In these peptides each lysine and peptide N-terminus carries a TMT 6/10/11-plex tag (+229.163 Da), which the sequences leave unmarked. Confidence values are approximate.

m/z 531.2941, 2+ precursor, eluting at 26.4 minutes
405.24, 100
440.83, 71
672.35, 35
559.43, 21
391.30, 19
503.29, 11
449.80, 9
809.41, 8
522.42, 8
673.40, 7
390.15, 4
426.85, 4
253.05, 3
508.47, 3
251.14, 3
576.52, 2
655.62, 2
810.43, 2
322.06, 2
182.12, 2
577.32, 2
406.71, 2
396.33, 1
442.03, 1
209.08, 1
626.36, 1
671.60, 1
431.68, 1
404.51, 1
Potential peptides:
#1 LSELHAY 98%
Mods: only the fixed ones | Elemental formula: C46[13C]4H77N10[15N]O14 | Mass error: -1.8 ppm | Cleavages seen: 4 of 6 | Organism: Homo sapiens | Termini: one end was not made by the enzyme
Matched peaks:
182.12 y1
253.05 y2
390.15 y3
405.24 b5 2+
440.83 b6 2+
503.29 y4
522.42 p-H2O 2+
559.43 b3
672.35 b4
673.40 b4 isotope
809.41 b5
810.43 b5 isotope

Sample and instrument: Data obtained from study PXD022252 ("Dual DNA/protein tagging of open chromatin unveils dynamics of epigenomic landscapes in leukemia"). Organism: Homo sapiens. Sample conditions: material: nuclear lysate; extract: streptavidin enrichment of biotin-tagged chromatin proteins. Enzyme: trypsin. Acquisition: CID on LTQ Orbitrap. Low-resolution MS/MS; allow 0.5 m/z on fragment masses.